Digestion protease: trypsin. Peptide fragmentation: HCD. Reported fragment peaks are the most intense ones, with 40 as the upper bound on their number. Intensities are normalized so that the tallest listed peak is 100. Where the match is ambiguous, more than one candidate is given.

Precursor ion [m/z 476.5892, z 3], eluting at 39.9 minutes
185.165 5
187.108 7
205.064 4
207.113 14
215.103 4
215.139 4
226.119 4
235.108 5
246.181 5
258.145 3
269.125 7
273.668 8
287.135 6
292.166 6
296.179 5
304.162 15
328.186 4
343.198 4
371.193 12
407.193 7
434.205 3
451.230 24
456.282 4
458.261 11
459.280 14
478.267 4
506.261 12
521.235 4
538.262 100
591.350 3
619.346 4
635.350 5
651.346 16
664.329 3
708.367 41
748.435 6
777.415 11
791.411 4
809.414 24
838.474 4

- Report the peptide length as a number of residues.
  12 residues in total.

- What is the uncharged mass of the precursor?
  1426.746 Da, found by subtracting 1.00728 from the m/z and multiplying the difference by 3.

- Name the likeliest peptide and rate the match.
  YKDVITGLSFER [0.99]

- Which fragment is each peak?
  y2 at 304.16; y3 at 451.23; y3²⁺ at 226.12; y4 at 538.26; y5 at 651.35; y6 at 708.37; y7 at 809.41; b2 at 292.17; b3 at 407.19; b4 at 506.26; b5 at 619.35; b7 at 777.42; y2-NH3 at 287.14; y3-NH3 at 434.21; y4-NH3 at 521.24; y7-H2O at 791.41; a4 at 478.27; a5 at 591.35; int(DV-CO) at 187.11; int(SF-CO) at 207.11; int(DV) at 215.10; int(IT) at 215.14; int(SF) at 235.11; int(GLS) at 258.15; int(DVI) at 328.19; int(KDV) at 343.20; int(KDVI) at 456.28

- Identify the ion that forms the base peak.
  m/z 538.262 is due to y4, that is, the last 4 residues (SFER), charge 1+.

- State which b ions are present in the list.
  b2, b3, b4, b5 and b7.